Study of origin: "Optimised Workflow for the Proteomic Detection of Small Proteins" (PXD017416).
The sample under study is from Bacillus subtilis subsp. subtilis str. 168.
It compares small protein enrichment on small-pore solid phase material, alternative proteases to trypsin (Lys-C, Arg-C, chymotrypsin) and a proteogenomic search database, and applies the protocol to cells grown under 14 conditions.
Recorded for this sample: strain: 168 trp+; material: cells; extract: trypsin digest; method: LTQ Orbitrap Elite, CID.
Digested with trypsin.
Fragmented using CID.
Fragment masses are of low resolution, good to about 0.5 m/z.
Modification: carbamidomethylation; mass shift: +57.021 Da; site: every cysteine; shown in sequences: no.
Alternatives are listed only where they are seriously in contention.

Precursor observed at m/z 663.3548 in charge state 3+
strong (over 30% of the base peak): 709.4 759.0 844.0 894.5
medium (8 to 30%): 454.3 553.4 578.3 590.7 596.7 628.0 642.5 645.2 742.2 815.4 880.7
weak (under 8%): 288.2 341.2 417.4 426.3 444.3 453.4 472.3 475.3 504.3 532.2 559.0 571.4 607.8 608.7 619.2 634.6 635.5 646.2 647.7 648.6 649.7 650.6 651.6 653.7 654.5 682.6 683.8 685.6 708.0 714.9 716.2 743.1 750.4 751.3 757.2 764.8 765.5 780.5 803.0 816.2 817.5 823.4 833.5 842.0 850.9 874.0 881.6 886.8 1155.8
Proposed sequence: SLTGIVYVPEHFIDEIR
Certainty: confident
Close rivals: none found
PTMs: none
Elemental formula: C92H142N22O27
Share of listed intensity explained: 68%
Bond coverage: 9 of 16
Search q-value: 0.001
Source protein: Universal stress protein YxiE (yxiE, P42297)
Observed mass: 1987.043 Da
Peptide ends: one end was not made by the enzyme
Order taken from the database: S1-L2, G4-I5, P9-F12, D14-E15, I16-R17
Ions assigned: {"288.2": "y2", "341.2": "b4-18", "454.3": "b5-18", "472.3": "b5", "532.2": "y4", "553.4": "b6-18", "571.4": "b6", "578.3": "y9^2+", "590.7": "y15-18^3+ or b11-17^2+", "596.7": "y15^3+", "628.0": "y10^2+", "645.2": "y5", "709.4": "y11^2+", "759.0": "y12^2+", "815.4": "y13^2+ or b8-18", "833.5": "b8", "844.0": "y14^2+", "850.9": "b15^2+", "894.5": "y15^2+"}